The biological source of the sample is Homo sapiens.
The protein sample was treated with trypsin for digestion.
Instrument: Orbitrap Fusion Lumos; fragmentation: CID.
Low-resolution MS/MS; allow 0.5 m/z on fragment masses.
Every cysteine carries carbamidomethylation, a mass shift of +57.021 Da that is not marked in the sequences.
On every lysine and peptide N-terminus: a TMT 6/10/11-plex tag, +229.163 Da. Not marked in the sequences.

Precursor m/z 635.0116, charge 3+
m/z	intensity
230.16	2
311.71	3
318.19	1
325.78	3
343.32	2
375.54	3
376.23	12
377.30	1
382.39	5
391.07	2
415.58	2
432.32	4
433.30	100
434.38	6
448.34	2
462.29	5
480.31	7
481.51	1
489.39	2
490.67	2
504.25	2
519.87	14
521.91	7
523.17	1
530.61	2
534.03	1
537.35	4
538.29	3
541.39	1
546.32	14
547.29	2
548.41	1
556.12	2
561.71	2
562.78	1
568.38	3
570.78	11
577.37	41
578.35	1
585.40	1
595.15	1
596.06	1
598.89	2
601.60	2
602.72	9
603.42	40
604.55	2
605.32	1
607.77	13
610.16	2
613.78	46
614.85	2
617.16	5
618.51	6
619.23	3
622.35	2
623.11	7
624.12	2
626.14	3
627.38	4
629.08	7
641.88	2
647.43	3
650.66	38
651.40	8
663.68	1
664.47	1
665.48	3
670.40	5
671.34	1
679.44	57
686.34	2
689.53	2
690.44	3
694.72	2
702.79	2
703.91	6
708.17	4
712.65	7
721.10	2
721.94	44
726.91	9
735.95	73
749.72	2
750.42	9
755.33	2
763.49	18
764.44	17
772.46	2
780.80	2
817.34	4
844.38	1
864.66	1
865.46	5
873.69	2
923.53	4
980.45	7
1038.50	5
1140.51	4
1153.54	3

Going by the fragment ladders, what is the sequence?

Neutral precursor mass: 1902.013 Da, from m/z 635.0116 at charge 3+.

y series read C-terminus first; origin at water plus a proton (19.018):
y1 376.23: +357.21 = K(+229.16)
y2 433.30: +57.07 = G
y3 546.32: +113.02 = L/I
y4 603.42: +57.10 = G
y5 750.42: +147.00 = possibly F, or M(+15.99)
y6 865.46: +115.04 = D
y7 980.45: +114.99 = D
y8 1140.51: +160.06 = C(+57.02)
Intact peptide (MH+) less the final y ion: 762.51 = an open gap

b series | from N-terminus | start H+ (1.007):
b1 343.32: +342.31 = L/I with the terminal +229.16
b2 480.31: +136.99 = H
b3 537.35: +57.04 = G
b5 763.49: +226.14 = a gap (could be E + P, or L/I + L/I, in either order)
b6 923.53: +160.04 = C(+57.02)
b7 1038.50: +114.97 = D
b8 1153.54: +115.04 = D

Sequence with mass gaps: LHG<226.14>CDD<147.00>GLGK. Each L may be isoleucine.

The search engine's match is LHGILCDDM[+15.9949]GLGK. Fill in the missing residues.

226.14 = IL (calculated 226.168)
147.00 = M[+15.9949] (calculated 147.035)
The peptide's calculated mass is 1902.011 Da.

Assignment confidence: 99%
Assigned peaks: 325.78 (b4++); 343.32 (b1+); 376.23 (y1+); 377.30 (y1+ isotope); 433.30 (y2+); 434.38 (y2+ isotope); 480.31 (b2+); 481.51 (b2+ isotope); 490.67 (y7++); 519.87 (b7++); 537.35 (b3+); 546.32 (y3+); 547.29 (y3+ isotope); 570.78 (y8++); 577.37 (b8++); 603.42 (y4+); 604.55 (y4+ isotope); 627.38 (y9++); 650.66 (b9++); 679.44 (b10++); 726.91 (b11-H2O++); 735.95 (b11++); 750.42 (y5+); 763.49 (b5+); 780.80 (y12++); 865.46 (y6+); 923.53 (b6+); 980.45 (y7+); 1038.50 (b7+); 1140.51 (y8+); 1153.54 (b8+)